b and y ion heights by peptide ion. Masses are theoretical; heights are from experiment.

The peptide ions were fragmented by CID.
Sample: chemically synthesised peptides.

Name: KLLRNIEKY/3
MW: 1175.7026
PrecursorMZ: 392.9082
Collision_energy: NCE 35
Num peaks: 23
121.60 1 b2++
155.59 1 y2++
182.08 7 y1
220.11 1 y3++
242.19 1 b2
256.19 1 b4++
276.66 1 y4++
310.18 3 y2
313.21 1 b5++
355.27 1 b3
369.75 1 b6++
411.73 2 y6++
439.22 2 y3
468.27 41 y7++
511.37 1 b4
524.81 100 y8++
552.30 1 y4
625.41 1 b5
666.35 1 y5
738.50 1 b6
822.45 1 y6
867.54 3 b7
935.53 1 y7

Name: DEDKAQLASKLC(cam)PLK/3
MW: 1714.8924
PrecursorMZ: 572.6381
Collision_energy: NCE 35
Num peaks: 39
179.13 2 y3++
245.08 19 b2
259.14 3 y4++
260.20 9 y2
280.12 1 b5++
315.69 7 y5++
344.15 4 b6++
357.25 21 y3
360.10 13 b3
379.73 9 y6++
400.69 10 b7++
423.25 22 y7++
458.77 16 y8++
479.73 11 b9++
488.20 20 b4
515.31 30 y9++
517.28 19 y4
559.24 9 b5
579.34 3 y10++
600.32 12 b11++
614.86 65 y11++
630.36 55 y5
678.91 69 y12++
680.33 22 b12++
687.29 29 b6
728.86 13 b13++
736.42 100 y13++
758.46 24 y6
785.40 38 b14++
800.38 29 b7
845.49 51 y7
871.42 16 b8
916.53 14 y8
958.45 13 b9
1029.61 4 y9
1086.54 2 b10
1157.67 2 y10
1199.63 1 b11
1359.66 1 b12

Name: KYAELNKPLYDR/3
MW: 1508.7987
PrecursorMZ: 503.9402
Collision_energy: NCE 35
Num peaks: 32
175.12 5 y1
227.11 1 y3++
283.65 1 y4++
290.15 1 y2
292.17 2 b2
303.17 1 b5++
332.18 28 y5++
363.20 2 b3
396.22 2 y6++
424.24 1 b7++
453.21 11 y3
453.25 11 y7++
472.76 1 b8++
509.79 3 y8++
529.31 1 b9++
566.29 7 y4
574.31 5 y9++
605.33 5 b5
609.83 34 y10++
610.84 5 b10++
663.35 55 y5
668.35 9 b11++
691.36 100 y11++
719.37 5 b6
791.44 2 y6
847.47 9 b7
905.48 2 y7
944.52 1 b8
1018.57 1 y8
1147.61 1 y9
1218.65 1 y10
1220.67 1 b10

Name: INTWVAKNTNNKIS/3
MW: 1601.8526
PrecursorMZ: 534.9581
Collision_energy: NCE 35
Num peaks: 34
174.12 1 y3++
219.13 5 y2
228.13 24 b2
231.14 3 y4++
288.16 3 y5++
329.18 11 b3
347.23 2 y3
407.23 4 b7++
459.75 15 y8++
461.27 11 y4
464.26 7 b8++
495.27 37 y9++
514.78 20 b9++
544.81 45 y10++
575.31 7 y5
614.33 5 b5
628.82 14 b11++
637.85 52 y11++
676.36 7 y6
685.37 6 b6
688.37 100 y12++
692.87 25 b12++
745.39 52 y13++
749.41 81 b13++
790.41 5 y7
813.46 2 b7
918.50 1 y8
927.50 1 b8
989.54 1 y9
1028.55 1 b9
1088.61 1 y10
1142.60 1 b10
1256.64 1 b11
1274.69 1 y11

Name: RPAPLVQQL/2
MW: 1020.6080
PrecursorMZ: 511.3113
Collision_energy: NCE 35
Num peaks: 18
254.16 12 b2
260.16 16 y2
268.17 1 b5++
317.71 10 b6++
325.20 11 b3
381.73 26 b7++
388.22 14 y3
422.25 1 b4
445.76 100 b8++
487.29 4 y4
535.34 14 b5
600.37 1 y5
634.40 55 b6
697.42 9 y6
762.46 46 b7
768.46 9 y7
865.51 1 y8
890.52 7 b8

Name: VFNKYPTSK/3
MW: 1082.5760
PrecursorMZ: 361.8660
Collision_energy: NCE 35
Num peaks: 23
147.11 4 y1
168.10 1 y3++
216.63 12 y4++
234.14 6 y2
245.14 1 b4++
247.14 26 b2
298.16 13 y5++
326.68 16 b5++
335.19 8 y3
361.19 1 b3
362.21 1 y6++
375.20 3 b6++
419.23 81 y7++
425.73 2 b7++
432.25 31 y4
469.24 5 b8++
489.28 5 b4
492.76 100 y8++
595.31 4 y5
652.35 3 b5
723.40 1 y6
837.45 1 y7
937.48 1 b8

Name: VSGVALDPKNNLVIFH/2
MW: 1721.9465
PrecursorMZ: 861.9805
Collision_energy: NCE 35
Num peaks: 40
244.13 1 b3
303.15 11 y2
343.20 2 b4
414.23 3 b5
416.23 8 y3
434.25 1 b9++
491.27 1 b10++
515.30 3 y4
527.32 5 b6
541.31 7 y9++
548.29 1 b11++
598.82 1 y10++
604.84 5 b12++
628.38 1 y5
642.35 22 b7
654.37 6 b13++
655.37 3 y11++
690.89 10 y12++
710.91 6 b14++
739.40 1 b8
740.42 3 y13++
742.42 2 y6
768.93 8 y14++
784.45 4 b15++
812.45 4 y15++
867.49 1 b9
981.54 1 b10
984.56 2 y8
1081.62 100 y9
1095.58 2 b11
1196.64 16 y10
1208.66 5 b12
1307.73 13 b13
1309.73 7 y11
1380.76 6 y12
1420.82 22 b14
1479.83 1 y13
1536.85 1 y14
1567.88 16 b15
1623.89 1 y15

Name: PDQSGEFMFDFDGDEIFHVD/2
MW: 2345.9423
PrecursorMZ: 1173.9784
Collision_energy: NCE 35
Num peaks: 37
341.15 5 b3
370.17 6 y3
428.18 3 b4
485.20 1 b5
517.24 13 y4
597.26 4 y10++
614.24 11 b6
630.32 5 y5
654.77 1 y11++
728.31 1 y12++
759.37 9 y6
761.31 6 b7
867.36 1 y14++
874.39 6 y7
892.35 5 b8
931.42 5 y8
960.39 5 y16++
1039.42 13 b9
1046.44 6 y9
1057.93 70 b18++
1067.94 21 y18++
1107.46 100 b19++
1125.45 16 y19++
1154.45 9 b10
1193.51 5 y10
1301.51 3 b11
1308.54 4 y11
1455.61 3 y12
1473.56 2 b13
1586.65 18 y13
1588.59 8 b14
1717.63 2 b15
1733.72 14 y14
1830.72 6 b16
1862.76 4 y15
1919.78 8 y16
1977.78 5 b17

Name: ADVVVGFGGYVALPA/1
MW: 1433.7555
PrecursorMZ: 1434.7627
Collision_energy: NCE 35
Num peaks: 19
470.30 1 y5
484.28 1 b5
541.30 1 b6
633.36 1 y6
690.38 1 y7
745.39 1 b8
747.40 1 y8
802.41 1 b9
894.47 1 y9
951.49 2 y10
965.47 4 b10
1050.56 4 y11
1064.54 10 b11
1135.58 14 b12
1149.63 13 y12
1248.66 100 b13
1248.70 100 y13
1345.72 6 b14
1363.73 1 y14

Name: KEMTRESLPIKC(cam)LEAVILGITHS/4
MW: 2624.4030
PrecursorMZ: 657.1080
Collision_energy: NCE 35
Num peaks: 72
195.10 1 b3++
216.12 1 b5+++
229.12 1 y4++
243.11 4 y2
258.14 1 b2
259.13 1 b6+++
288.14 1 b7+++
314.18 4 y6++
344.16 5 y3
358.19 6 b9+++
370.72 3 y7++
388.19 1 b6++
389.19 1 b3
420.25 1 y8++
431.71 1 b7++
438.58 1 b11+++
457.24 8 y4
480.93 1 y13+++
488.25 14 b8++
490.23 2 b4
491.92 2 b12+++
514.26 72 y5
518.63 1 y14+++
520.29 2 y10++
529.62 2 b13+++
536.78 3 b9++
550.98 1 y15+++
572.63 5 b14+++
576.83 4 y11++
593.32 13 b10++
596.31 21 b15+++
617.69 2 y17+++
627.35 47 y6
629.33 100 b16+++
646.33 3 b5
657.37 1 b11++
704.72 44 b18+++
723.73 17 b19+++
737.38 2 b12++
740.43 22 y7
746.42 2 y20+++
761.43 5 b20+++
775.38 2 b6
777.44 2 y14++
790.10 5 y21+++
793.92 5 b13++
795.11 17 b21+++
825.97 4 y15++
833.11 20 y22+++
839.50 6 y8
840.79 32 b22+++
858.44 9 b14++
862.41 2 b7
882.51 2 y16++
893.96 19 b15++
910.54 5 y9
943.50 56 b16++
975.49 5 b8
990.55 1 y18++
1000.04 46 b17++
1039.58 2 y10
1056.58 1 b18++
1068.60 1 y19++
1072.55 1 b9
1085.09 7 b19++
1141.63 1 b20++
1152.66 1 y11
1184.64 1 y21++
1185.63 1 b10
1312.69 1 y12
1313.72 1 b11
1473.76 1 b12

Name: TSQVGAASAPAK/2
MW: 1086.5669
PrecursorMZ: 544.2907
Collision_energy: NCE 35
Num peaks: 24
189.09 2 b2
218.15 1 y2
315.20 26 y3
317.15 21 b3
336.69 1 y8++
386.22 15 y9++
386.24 15 y4
416.21 37 b4
450.25 20 y10++
473.24 22 b5
473.27 22 y5
493.77 4 y11++
544.27 1 b6
544.31 1 y6
615.31 20 b7
615.35 20 y7
672.37 100 y8
702.34 5 b8
771.44 67 y9
773.38 11 b9
870.43 1 b10
899.49 7 y10
941.47 4 b11
986.53 1 y11

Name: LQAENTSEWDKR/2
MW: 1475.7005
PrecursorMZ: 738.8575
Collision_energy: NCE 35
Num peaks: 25
242.15 22 b2
303.21 94 y2
313.19 13 b3
418.24 12 y3
442.23 8 b4
461.22 1 y7++
518.25 9 y8++
556.27 5 b5
582.77 11 y9++
604.32 34 y4
618.29 100 y10++
651.80 2 b11++
657.32 6 b6
682.32 26 y11++
733.36 5 y5
744.35 1 b7
820.39 43 y6
873.39 5 b8
921.44 35 y7
1035.49 63 y8
1059.47 4 b9
1164.53 31 y9
1174.50 56 b10
1235.57 82 y10
1302.60 6 b11

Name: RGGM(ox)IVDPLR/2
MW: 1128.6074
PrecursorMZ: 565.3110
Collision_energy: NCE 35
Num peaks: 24
175.12 4 y1
214.13 1 b2
266.14 1 b5++
271.15 1 b3
288.20 1 y2
300.18 1 y5++
315.67 1 b6++
373.19 1 b7++
385.26 100 y3
418.19 1 b4
421.71 1 b8++
430.24 1 y7++
478.26 1 b9++
487.26 1 y9++
500.28 1 y4
599.35 1 y5
630.34 1 b6
712.44 1 y6
745.37 86 b7
842.42 1 b8
859.47 1 y7
916.49 1 y8
955.50 3 b9
973.51 1 y9

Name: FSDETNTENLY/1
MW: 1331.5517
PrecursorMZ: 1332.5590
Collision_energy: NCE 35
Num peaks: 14
479.18 1 b4
538.25 1 y4
580.22 1 b5
639.30 1 y5
694.27 4 b6
753.34 2 y6
795.32 5 b7
854.39 3 y7
924.36 11 b8
983.43 1 y8
1038.40 10 b9
1098.46 13 y9
1151.49 100 b10
1185.49 1 y10